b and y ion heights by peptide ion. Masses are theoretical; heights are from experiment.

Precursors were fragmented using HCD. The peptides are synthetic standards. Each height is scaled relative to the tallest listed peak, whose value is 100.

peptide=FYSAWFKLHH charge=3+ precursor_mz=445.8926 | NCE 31
m=136.078 h=93 imm(Y)
m=156.077 h=100 y1
m=293.136 h=14 y2
m=311.139 h=7 b2
m=341.195 h=3 y5^2+
m=406.220 h=13 y3
m=434.235 h=29 y6^2+
m=469.753 h=14 y7^2+
m=513.269 h=41 y8^2+
m=534.315 h=20 y4
m=594.801 h=16 y9^2+
m=655.287 h=1 b5
m=681.383 h=33 y5
m=867.462 h=14 y6
m=938.500 h=4 y7
m=1025.532 h=3 y8

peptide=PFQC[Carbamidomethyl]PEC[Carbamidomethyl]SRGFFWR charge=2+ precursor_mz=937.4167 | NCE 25
m=175.119 h=100 y1
m=245.128 h=32 b2
m=373.187 h=54 b3
m=533.218 h=58 b4
m=558.264 h=28 y8^2+
m=671.311 h=41 y10^2+
m=712.357 h=40 y5
m=759.313 h=26 b6
m=815.356 h=36 y12^2+
m=850.361 h=17 b13^2+
m=888.890 h=21 y13^2+
m=1115.520 h=42 y8
m=1162.477 h=28 b9
m=1341.616 h=24 y10
m=1699.714 h=47 b13

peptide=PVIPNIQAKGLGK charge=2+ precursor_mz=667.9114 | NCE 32
m=147.113 h=4 y1
m=197.128 h=100 b2
m=204.134 h=4 y2
m=310.213 h=18 b3
m=374.240 h=4 y4
m=464.782 h=2 y9^2+
m=502.335 h=6 y5
m=513.309 h=28 y10^2+
m=569.851 h=13 y11^2+
m=573.372 h=7 y6
m=701.430 h=6 y7
m=814.515 h=4 y8
m=928.557 h=5 y9
m=1025.610 h=83 y10
m=1138.694 h=7 y11

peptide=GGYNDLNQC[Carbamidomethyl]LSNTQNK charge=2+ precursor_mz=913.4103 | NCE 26
m=147.113 h=11 y1
m=261.156 h=34 y2
m=278.114 h=18 b3
m=389.214 h=17 y3
m=392.156 h=11 b4
m=490.262 h=36 y4
m=507.183 h=24 b5
m=603.780 h=2 y10^2+
m=604.305 h=31 y5
m=620.267 h=19 b6
m=691.337 h=92 y6
m=717.836 h=2 y12^2+
m=734.310 h=11 b7
m=774.857 h=11 y13^2+
m=804.421 h=38 y7
m=856.389 h=7 y14^2+
m=862.369 h=14 b8
m=964.452 h=76 y8
m=1022.400 h=7 b9
m=1092.510 h=52 y9
m=1135.484 h=9 b10
m=1206.553 h=100 y10
m=1222.516 h=8 b11
m=1319.637 h=34 y11
m=1336.559 h=6 b12
m=1434.664 h=28 y12
m=1437.606 h=4 b13
m=1548.707 h=9 y13
m=1565.665 h=3 b14
m=1679.708 h=3 b15

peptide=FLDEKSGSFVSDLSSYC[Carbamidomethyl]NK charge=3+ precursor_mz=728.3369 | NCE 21
m=147.113 h=4 y1
m=261.156 h=23 y2
m=376.187 h=5 b3
m=421.186 h=10 y3
m=436.203 h=7 y7^2+
m=493.716 h=3 y8^2+
m=505.229 h=3 b4
m=506.243 h=13 b9^2+
m=537.232 h=11 y9^2+
m=555.777 h=17 b10^2+
m=584.250 h=18 y4
m=586.766 h=5 y10^2+
m=599.293 h=12 b11^2+
m=633.324 h=8 b5
m=656.806 h=64 b12^2+
m=671.282 h=40 y5
m=713.348 h=30 b13^2+
m=720.356 h=3 b6
m=756.864 h=17 b14^2+
m=758.314 h=100 y6
m=800.380 h=3 b15^2+
m=839.891 h=2 y15^2+
m=864.410 h=5 b8
m=871.398 h=21 y7
m=904.412 h=3 y16^2+
m=961.927 h=38 y17^2+
m=986.425 h=16 y8
m=1011.478 h=28 b9
m=1018.467 h=3 y18^2+
m=1018.949 h=5 b18^2+
m=1073.457 h=40 y9
m=1110.547 h=13 b10
m=1172.525 h=2 y10
m=1197.579 h=2 b11
m=1312.606 h=11 b12

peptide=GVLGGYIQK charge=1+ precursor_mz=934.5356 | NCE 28
m=275.171 h=53 y2
m=384.224 h=21 b5
m=388.255 h=85 y3
m=547.287 h=100 b6
m=551.319 h=23 y4
m=608.340 h=23 y5
m=660.372 h=73 b7
m=665.362 h=91 y6
m=778.446 h=73 y7
m=788.430 h=24 b8

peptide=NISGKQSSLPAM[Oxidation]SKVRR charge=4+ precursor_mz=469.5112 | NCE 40
m=175.119 h=50 y1
m=228.134 h=22 b2
m=279.695 h=7 y4^2+
m=315.166 h=2 b3
m=320.852 h=17 y8^3+
m=323.211 h=9 y5^2+
m=331.220 h=2 y2
m=396.729 h=4 y6^2+
m=430.288 h=4 y3
m=432.248 h=20 y7^2+
m=480.774 h=100 y8^2+
m=501.952 h=2 y13^3+
m=537.316 h=11 y9^2+
m=549.970 h=4 y15^3+
m=558.383 h=2 y4
m=580.832 h=13 y10^2+
m=624.348 h=37 y11^2+
m=645.415 h=7 y5
m=688.377 h=30 y12^2+
m=802.405 h=2 b8
m=960.541 h=2 y8

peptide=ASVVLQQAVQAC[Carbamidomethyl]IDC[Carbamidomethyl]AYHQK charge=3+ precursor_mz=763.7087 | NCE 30
m=147.113 h=14 y1
m=159.076 h=19 b2
m=258.145 h=100 b3
m=275.171 h=20 y2
m=357.213 h=73 b4
m=412.230 h=36 y3
m=470.297 h=15 b5
m=575.294 h=20 y4
m=597.755 h=5 y9^2+
m=598.356 h=5 b6
m=633.274 h=15 y10^2+
m=646.331 h=15 y5
m=697.303 h=17 y11^2+
m=746.837 h=39 y12^2+
m=782.356 h=41 y13^2+
m=797.452 h=7 b8
m=806.361 h=36 y6
m=846.385 h=76 y14^2+
m=910.414 h=53 y15^2+
m=921.388 h=63 y7
m=966.956 h=86 y16^2+
m=1016.491 h=53 y17^2+
m=1034.472 h=39 y8
m=1066.025 h=7 y18^2+
m=1194.503 h=68 y9
m=1265.540 h=83 y10
m=1393.599 h=47 y11
m=1492.667 h=29 y12
m=1563.704 h=8 y13

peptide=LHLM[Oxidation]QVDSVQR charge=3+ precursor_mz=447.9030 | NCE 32
m=175.119 h=13 y1
m=251.150 h=24 b2
m=256.138 h=7 b4^2+
m=303.178 h=21 y2
m=320.168 h=4 b5^2+
m=364.234 h=23 b3
m=402.246 h=13 y3
m=489.278 h=52 y4
m=511.270 h=32 b4
m=604.305 h=100 y5
m=639.328 h=28 b5
m=703.373 h=7 y6
m=738.397 h=2 b6
m=831.432 h=1 y7